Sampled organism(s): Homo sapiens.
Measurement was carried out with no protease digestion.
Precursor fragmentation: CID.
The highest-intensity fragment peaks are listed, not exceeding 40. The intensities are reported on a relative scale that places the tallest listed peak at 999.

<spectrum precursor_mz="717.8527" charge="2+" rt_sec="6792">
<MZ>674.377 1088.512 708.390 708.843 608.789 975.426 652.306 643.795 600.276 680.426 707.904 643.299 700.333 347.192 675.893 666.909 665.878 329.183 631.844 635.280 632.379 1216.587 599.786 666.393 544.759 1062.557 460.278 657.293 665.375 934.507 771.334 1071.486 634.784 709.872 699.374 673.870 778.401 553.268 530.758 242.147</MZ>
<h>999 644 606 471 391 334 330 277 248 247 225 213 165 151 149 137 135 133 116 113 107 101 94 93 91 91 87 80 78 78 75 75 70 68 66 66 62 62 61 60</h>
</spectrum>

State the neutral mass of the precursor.
1433.691 Da, calculated as (m/z − 1.00728) × 2.

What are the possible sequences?
NEEQRNGFIQSL, 0.99

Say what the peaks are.
242.147  internal-IQ
329.183  y3-H2O
347.192  y3
460.278  y4
544.759  b9^2
599.786  b10-H2O^2
600.276  b10-NH3^2
608.789  b10^2
643.299  b11-H2O^2
643.795  b11-NH3^2
652.306  b11^2
657.293  b5
708.843  p-H2O^2
771.334  b6
778.401  y7
934.507  y8
975.426  b8
1062.557  y9
1071.486  b9-NH3
1088.512  b9
1216.587  b10

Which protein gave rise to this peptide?
Immunoglobulin G-binding protein A (spa, P38507, Staphylococcus aureus), residues 118 to 129.